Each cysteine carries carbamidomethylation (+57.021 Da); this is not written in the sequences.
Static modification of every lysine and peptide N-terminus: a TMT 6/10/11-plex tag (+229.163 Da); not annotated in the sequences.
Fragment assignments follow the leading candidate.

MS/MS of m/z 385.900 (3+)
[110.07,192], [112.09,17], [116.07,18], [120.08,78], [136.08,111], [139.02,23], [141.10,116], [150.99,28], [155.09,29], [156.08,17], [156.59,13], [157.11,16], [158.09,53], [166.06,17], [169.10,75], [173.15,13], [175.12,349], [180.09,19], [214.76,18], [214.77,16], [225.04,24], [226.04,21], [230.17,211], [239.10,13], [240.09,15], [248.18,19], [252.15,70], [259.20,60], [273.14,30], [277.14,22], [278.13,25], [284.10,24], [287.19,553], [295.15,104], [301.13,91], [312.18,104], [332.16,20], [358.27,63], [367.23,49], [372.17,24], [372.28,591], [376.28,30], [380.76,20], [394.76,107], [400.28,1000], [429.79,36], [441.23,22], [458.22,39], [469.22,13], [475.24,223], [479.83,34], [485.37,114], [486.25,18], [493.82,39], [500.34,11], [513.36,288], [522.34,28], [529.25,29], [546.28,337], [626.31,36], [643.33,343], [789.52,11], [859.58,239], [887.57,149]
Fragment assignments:
- 400.28: b2
- 372.28: a2
- 287.19: b1
- 175.12: y1
- 643.33: y5
- 546.28: y4
- 513.36: b3
- 475.24: y3
- 230.17: intact tag
- 110.07: imm(H)
- 141.10: internal PA-CO
- 485.37: a3
- 136.08: imm(Y)
- 312.18: y2
- 295.15: y2-NH3
- 301.13: internal YH
- 169.10: internal PA
- 259.20: a1
- 158.09: y1-NH3
- 458.22: y3-NH3
- 626.31: y5-NH3
- 273.14: internal YH-CO
- 529.25: y4-NH3
- 372.17: internal AYH
- 332.16: internal PAY
- 112.09: imm(R-NH3)
- 157.11: y1-H2O
- 469.22: internal PAYH
- 156.59: y2²⁺
First choice: GLIPAYHR [99%]
Mods: only the fixed ones
Formula: C51[13C]4H87N14[15N]O12
Theoretical neutral mass: 1154.6763 Da
Explained intensity: 79%
Cleavages seen: 7 of 7
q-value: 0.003
Taxon: Homo sapiens
Precursor neutral mass: 1154.678 Da
Stretches of unproven order: none

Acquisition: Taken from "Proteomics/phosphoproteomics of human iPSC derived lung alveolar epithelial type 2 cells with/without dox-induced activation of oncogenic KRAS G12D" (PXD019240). The sample was taken from Homo sapiens. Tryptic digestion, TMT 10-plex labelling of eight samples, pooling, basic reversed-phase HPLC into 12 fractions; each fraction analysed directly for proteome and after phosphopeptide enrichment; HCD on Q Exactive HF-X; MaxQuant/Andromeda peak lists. The sample: strain: iPSC line with NKX2-1 GFP and SFTPC tdTomato reporters; material: iPSC-derived alveolar epithelial type 2 cells; genotype: doxycycline-inducible KRAS G12D in AAVS1; extract: whole proteome; tmt mix: doxycycline vs vehicle. Proteins were digested with trypsin. The spectra were recorded on Q Exactive HF-X. Where isotope peaks gave a fragment's charge, it was converted to its singly charged m/z.